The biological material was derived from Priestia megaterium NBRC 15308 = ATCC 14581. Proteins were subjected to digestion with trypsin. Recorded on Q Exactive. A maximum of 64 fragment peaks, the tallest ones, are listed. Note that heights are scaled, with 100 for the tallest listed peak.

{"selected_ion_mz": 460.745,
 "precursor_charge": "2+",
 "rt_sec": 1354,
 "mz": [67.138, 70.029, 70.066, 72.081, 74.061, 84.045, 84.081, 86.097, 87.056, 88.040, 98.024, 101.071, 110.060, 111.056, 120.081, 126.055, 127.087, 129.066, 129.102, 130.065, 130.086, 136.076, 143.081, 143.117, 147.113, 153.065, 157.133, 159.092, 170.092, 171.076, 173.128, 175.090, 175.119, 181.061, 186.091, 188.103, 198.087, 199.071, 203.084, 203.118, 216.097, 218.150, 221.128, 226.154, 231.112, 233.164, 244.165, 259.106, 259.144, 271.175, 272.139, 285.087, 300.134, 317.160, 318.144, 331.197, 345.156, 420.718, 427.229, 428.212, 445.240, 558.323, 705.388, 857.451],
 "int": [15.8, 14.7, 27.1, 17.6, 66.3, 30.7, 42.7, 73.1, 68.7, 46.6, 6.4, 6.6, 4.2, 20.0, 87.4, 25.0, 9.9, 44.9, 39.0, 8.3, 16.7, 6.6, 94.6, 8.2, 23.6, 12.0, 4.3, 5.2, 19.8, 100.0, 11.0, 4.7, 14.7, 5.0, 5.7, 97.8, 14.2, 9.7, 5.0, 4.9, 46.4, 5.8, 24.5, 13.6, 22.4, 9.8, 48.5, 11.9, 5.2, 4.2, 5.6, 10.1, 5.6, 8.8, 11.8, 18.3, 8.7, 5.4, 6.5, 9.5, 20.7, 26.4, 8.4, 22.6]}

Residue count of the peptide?
Residues: 8.

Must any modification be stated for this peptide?
Nope.

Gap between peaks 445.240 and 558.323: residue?
The spacing of 113.083 matches leucine or isoleucine (L/I), whose residue mass is 113.084.

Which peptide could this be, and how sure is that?
* NTFINSPK | 99%

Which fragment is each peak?
ion	m/z
imm P	70.066
imm T	74.061
imm K-NH3	84.081
imm L/I	86.097
a1	87.056
imm F	120.081
y1-H2O	129.102
y1-NH3	130.086
y1	147.113
a2	188.103
b2-H2O	198.087
b2-NH3	199.071
b2	216.097
y2-H2O	226.154
y2	244.165
y3	331.197
b3-H2O	345.156
y4-H2O	427.229
y4-NH3	428.212
y4	445.240
y5	558.323
y6	705.388

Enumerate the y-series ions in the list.
y1, y2, y3, y4, y5 and y6.